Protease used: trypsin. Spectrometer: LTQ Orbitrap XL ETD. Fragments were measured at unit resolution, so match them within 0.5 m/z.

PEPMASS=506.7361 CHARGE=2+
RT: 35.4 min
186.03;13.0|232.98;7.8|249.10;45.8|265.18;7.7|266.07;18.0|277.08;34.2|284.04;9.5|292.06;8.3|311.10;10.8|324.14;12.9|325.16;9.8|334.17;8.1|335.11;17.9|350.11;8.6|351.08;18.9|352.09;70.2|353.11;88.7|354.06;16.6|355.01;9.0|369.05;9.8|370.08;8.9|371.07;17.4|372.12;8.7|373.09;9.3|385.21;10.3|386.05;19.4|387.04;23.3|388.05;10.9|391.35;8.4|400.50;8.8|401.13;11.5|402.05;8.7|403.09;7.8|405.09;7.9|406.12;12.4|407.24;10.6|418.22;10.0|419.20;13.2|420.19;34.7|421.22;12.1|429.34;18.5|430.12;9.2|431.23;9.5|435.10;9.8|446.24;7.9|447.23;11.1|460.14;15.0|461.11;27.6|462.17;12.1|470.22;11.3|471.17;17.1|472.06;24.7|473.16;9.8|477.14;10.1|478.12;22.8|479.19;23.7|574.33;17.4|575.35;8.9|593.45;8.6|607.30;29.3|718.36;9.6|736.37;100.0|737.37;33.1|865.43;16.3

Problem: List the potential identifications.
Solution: FEESLMEK
Confidence: high

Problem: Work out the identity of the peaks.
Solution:
| m/z | ion |
|---|---|
| 249.10 | a(2) |
| 277.08 | b(2) |
| 406.12 | b(3) |
| 407.24 | y(3) |
| 607.30 | y(5) |
| 718.36 | y(6)-H2O |
| 736.37 | y(6) |
| 865.43 | y(7) |

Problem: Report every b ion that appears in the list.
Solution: b2 and b3.

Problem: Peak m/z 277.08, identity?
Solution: m/z 277.08 is due to b(2), that is, the first 2 residues (FE), charge 1+.